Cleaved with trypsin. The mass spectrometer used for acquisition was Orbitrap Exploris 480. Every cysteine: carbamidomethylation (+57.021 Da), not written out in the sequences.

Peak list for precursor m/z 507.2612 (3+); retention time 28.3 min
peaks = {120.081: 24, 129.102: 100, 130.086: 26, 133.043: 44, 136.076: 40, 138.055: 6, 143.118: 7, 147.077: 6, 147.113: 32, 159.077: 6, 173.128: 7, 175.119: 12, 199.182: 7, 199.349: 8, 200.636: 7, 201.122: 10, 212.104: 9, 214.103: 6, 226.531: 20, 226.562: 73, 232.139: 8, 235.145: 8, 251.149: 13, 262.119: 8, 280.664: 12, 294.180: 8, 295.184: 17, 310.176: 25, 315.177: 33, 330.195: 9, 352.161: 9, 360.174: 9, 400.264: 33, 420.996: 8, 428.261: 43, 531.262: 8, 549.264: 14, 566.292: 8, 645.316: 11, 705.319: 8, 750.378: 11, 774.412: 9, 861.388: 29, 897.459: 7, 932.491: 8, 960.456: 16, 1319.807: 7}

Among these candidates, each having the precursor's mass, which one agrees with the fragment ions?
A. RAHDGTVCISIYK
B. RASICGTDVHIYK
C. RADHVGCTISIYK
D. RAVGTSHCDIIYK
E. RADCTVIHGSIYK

B, which is RASICGTDVHIYK. Count of matched b and y ions: 3 for A, 12 for B, 3 for C, 3 for D and 4 for E.

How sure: 99%
Fragment ions: 147.113 = y1, 310.176 = y2, 280.664 = y4++, 330.195 = y5++, 774.412 = y6, 932.491 = y8, 315.177 = b3, 428.261 = b4, 645.316 = b6, 861.388 = b8, 960.456 = b9, 549.264 = b10++, 129.102 = y1-H2O, 130.086 = y1-NH3, 147.077 = y2-NH3++, 400.264 = a4, 352.161 = int DVH, 133.043 = imm C(cam), 136.076 = imm Y